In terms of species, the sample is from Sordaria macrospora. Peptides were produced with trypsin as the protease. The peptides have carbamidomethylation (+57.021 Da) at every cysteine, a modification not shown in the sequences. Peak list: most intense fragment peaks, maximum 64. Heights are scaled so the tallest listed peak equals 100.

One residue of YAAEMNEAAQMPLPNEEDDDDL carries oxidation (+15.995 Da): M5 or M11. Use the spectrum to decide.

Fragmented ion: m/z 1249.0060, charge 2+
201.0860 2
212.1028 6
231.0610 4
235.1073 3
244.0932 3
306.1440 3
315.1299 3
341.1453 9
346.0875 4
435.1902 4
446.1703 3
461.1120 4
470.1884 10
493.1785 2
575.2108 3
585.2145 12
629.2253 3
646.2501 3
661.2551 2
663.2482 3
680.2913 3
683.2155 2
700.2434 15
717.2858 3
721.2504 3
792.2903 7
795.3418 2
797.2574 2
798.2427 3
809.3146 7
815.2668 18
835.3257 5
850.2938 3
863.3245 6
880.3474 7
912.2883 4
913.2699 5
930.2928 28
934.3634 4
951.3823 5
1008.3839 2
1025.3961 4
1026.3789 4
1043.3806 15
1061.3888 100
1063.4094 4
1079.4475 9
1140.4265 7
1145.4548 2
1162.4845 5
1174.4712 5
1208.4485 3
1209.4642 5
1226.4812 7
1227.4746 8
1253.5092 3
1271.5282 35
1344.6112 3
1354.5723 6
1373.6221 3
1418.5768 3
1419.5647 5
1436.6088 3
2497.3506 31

The modification lies on M11, hence YAAEMNEAAQM[+15.9949]PLPNEEDDDDL. There is a fit between b7 at 809.3146, b8 at 880.3474 and b10 at 1079.4475 and M11, and none between b7 at 809.3146, b8 at 880.3474 and b10 at 1079.4475 and M5.

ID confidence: 0.99
Annotation: 201.0860: int(AE); 212.1028: int(PN); 231.0610: int(DD); 235.1073: b2; 244.0932: int(NE); 306.1440: b3; 315.1299: int(NEA); 341.1453: int(PNE); 346.0875: int(DDD); 435.1902: b4; 446.1703: int(AEMN); 461.1120: int(DDDD); 470.1884: int(PNEE); 585.2145: int(PNEED); 663.2482: b6-NH3; 700.2434: int(PNEEDD); 721.2504: y6; 792.2903: b7-NH3; 809.3146: b7; 850.2938: y7; 863.3245: b8-NH3; 880.3474: b8; 934.3634: b9-NH3; 951.3823: b9; 1043.3806: y9-H2O; 1061.3888: y9; 1079.4475: b10; 1162.4845: b11-CH4SO; 1174.4712: y10; 1209.4642: b11-NH3; 1226.4812: b11; 1227.4746: b11 iso1; 1253.5092: y11-H2O; 1271.5282: y11; 1418.5768: y12; 1436.6088: b13